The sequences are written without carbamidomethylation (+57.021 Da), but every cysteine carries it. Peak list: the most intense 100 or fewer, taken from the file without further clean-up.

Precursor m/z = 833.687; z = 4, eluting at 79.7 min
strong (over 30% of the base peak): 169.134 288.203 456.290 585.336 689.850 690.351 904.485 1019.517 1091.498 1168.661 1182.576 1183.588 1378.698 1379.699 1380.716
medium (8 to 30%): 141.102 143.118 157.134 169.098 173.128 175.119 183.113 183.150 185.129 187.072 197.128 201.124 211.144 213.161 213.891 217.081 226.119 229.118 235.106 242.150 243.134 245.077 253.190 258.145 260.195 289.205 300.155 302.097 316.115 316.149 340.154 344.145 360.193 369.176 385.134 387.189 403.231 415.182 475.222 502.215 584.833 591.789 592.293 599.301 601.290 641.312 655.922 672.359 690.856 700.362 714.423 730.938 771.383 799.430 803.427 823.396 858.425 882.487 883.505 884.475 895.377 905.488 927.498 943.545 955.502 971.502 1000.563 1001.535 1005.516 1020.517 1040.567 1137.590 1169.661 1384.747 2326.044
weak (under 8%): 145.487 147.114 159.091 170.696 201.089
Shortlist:
* ALIGEDLKDISIDAESLGIPVYDTNTGKDIR [strong, 90%]
Modifications: none
Molecular formula: C145H239N37O52
Calculated mass: 3330.7195 Da
Backbone bonds with an ion: 11 of 30
Organism: Madurella mycetomatis
Measured neutral mass: 3330.719 Da
Marked peaks: 157.134 a2+, 175.119 y1+, 185.129 b2+, 258.145 int(SLG), 288.203 y2+, 289.205 y2+ iso1, 300.155 int(IGE), 302.097 int(GED), 316.115 int(DAE), 316.149 int(DIS), 360.193 int(PVY), 387.189 int(SIDA), 403.231 y3+, 415.182 int(IGED), 475.222 int(PVYD), 591.789 y10++, 592.293 y10++ iso1, 599.301 b6+, 672.359 y6-NH3+, 689.850 y12++, 690.351 y12++ iso1, 690.856 y12++ iso2, 803.427 y7+, 904.485 y8+, 905.488 y8+ iso1, 955.502 b9+, 1019.517 y9+, 1020.517 y9+ iso1, 1182.576 y10+, 1183.588 y10+ iso1, 1378.698 y12+, 1379.699 y12+ iso1

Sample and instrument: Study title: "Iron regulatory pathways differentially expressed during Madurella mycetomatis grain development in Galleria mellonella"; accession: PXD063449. The sample material stems from Madurella mycetomatis. Sample conditions: strain: MM55; material: mycelia; treatment: iron limitation; time: 7 days; medium: iron-deplete yeast nitrogen base with glucose and glutamine, pH 6.5; extract: SDS lysate, FASP tryptic digest. The proteins were cleaved with trypsin. Instrument: Q Exactive; fragmentation: HCD.